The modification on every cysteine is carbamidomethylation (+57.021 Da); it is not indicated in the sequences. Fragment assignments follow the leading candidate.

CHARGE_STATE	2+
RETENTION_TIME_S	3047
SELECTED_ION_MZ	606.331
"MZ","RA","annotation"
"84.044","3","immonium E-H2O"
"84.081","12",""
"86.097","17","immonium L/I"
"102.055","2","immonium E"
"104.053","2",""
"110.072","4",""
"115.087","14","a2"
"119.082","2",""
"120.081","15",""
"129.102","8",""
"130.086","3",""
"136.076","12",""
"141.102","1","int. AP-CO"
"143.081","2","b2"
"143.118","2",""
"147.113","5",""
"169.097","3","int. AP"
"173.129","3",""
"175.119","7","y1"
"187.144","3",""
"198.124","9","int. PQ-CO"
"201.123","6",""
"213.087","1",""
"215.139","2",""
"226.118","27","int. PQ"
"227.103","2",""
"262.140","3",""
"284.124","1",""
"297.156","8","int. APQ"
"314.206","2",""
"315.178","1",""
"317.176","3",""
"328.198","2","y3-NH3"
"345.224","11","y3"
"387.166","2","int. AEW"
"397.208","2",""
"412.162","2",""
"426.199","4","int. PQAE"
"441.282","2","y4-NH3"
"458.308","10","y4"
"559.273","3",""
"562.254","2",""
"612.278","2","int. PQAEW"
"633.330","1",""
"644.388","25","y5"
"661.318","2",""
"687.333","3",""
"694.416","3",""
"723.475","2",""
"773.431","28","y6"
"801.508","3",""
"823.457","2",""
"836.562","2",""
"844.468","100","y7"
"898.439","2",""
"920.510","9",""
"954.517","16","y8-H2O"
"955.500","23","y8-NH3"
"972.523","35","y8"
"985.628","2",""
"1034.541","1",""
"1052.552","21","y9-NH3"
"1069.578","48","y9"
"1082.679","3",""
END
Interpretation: AAPQAEWIGLR
P(correct): 99%
PTMs: none | Elemental formula: C55H86N16O15 | Calculated monoisotopic mass: 1210.6459 Da | Intensity explained: 75% | From protein: TldD/PmbA family protein (FUT82_12645, A0A0B7GX77) | Location: 15-25 | Observed mass: 1210.647 Da | Order taken from the database: G9-L10
Probable co-eluting peptide: KPAISILLIDK (2+, m/z 605.89): 147.113 -> y1; 262.140 -> y2; 723.475 -> b7; 801.508 -> y7; 836.562 -> b8; 985.628 -> y9; 1082.679 -> y10

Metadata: Recorded for this sample: organism: Treponema phagedenis; material: cell pellet. Enzymatic digestion was performed using trypsin. Acquisition instrument: Q Exactive.